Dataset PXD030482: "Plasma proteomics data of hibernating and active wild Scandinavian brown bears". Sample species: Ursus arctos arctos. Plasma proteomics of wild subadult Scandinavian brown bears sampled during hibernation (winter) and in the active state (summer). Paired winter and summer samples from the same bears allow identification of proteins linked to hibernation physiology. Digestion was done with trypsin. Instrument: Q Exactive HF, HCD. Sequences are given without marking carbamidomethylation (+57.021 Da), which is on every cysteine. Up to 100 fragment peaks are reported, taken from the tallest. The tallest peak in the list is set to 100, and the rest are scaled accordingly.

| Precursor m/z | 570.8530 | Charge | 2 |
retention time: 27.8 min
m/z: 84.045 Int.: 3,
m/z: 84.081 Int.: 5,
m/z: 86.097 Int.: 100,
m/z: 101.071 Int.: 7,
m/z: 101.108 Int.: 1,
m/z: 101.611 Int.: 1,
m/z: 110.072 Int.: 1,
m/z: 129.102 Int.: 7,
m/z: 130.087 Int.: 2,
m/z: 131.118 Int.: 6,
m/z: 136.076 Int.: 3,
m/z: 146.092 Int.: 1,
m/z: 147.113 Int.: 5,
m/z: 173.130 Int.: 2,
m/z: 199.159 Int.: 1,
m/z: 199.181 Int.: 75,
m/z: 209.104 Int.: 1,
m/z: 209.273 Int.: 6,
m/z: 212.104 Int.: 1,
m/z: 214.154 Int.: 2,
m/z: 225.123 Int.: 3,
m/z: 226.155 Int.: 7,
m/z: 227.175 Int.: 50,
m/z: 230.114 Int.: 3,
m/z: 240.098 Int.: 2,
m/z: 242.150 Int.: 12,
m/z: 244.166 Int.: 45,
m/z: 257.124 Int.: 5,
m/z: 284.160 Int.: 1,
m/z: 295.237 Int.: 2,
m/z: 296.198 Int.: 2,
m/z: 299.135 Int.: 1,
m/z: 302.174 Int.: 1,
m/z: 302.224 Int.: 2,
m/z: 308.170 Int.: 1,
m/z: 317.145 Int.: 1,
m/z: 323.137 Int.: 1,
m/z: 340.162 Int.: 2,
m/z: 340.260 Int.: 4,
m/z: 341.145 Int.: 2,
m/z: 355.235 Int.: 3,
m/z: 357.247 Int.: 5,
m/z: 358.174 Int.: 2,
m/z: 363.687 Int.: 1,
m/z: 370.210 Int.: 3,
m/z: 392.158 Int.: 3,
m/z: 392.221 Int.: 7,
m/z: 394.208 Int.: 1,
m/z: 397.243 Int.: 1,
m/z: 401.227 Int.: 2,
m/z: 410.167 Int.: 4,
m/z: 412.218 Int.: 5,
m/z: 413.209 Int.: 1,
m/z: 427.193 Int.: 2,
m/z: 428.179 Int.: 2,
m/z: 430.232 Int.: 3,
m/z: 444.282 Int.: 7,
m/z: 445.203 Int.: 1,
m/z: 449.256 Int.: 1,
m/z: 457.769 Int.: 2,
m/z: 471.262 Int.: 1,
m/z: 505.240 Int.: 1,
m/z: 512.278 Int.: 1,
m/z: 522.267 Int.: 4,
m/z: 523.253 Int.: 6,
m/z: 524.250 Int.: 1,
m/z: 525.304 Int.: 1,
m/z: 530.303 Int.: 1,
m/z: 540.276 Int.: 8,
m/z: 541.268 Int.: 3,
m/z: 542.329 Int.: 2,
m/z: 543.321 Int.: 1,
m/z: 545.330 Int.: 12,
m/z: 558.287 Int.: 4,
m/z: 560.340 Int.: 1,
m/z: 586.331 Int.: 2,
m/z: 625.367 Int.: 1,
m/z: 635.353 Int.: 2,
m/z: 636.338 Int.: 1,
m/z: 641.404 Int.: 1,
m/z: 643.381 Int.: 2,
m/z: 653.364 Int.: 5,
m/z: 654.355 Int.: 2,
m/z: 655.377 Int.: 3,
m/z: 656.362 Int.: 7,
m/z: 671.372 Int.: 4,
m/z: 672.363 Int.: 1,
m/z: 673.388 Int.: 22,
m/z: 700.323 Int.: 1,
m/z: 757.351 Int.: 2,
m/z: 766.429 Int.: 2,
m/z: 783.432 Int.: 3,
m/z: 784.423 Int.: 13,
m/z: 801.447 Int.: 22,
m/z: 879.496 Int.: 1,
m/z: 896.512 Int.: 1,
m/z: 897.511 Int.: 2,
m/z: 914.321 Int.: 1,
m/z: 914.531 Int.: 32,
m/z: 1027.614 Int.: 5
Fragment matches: 84.045 immonium Q-NH3, 84.081 immonium K-NH3, 86.097 immonium L/I, 101.071 immonium Q, 101.108 immonium K, 129.102 y1-H2O, 130.087 y1-NH3, 147.113 y1, 199.181 a2, 212.104 int. QT-H2O, 214.154 int. LQ-CO, 226.155 y2-H2O, 227.175 b2, 230.114 int. QT, 242.150 int. LQ, 244.166 y2, 257.124 int. QQ, 284.160 int. TSL-H2O, 299.135 int. QTS-H2O, 302.174 int. TSL, 317.145 int. QTS, 340.162 int. QQT-H2O, 340.260 b3, 355.235 int. LLQ, 357.247 y3, 358.174 int. QQT, 370.210 int. LQQ, 392.221 y7-H2O++, 401.227 y7++, 430.232 int. QTSL, 444.282 y4, 445.203 int. QQTS, 449.256 y8-NH3++, 457.769 y8++, 545.330 y5, 655.377 y6-H2O, 656.362 y6-NH3, 673.388 y6, 783.432 y7-H2O, 784.423 y7-NH3, 801.447 y7, 896.512 y8-H2O, 897.511 y8-NH3, 914.531 y8, 1027.614 y9
Leading candidate: LLLQQTSLPK (99%)
Mods: none | Chemical formula: C52H93N13O15 | Precursor error: +0.0 ppm | Backbone bonds with an ion: 9 of 9 | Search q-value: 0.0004 | Neutral mass: 1139.691 Da | Residues whose order the peaks leave open: none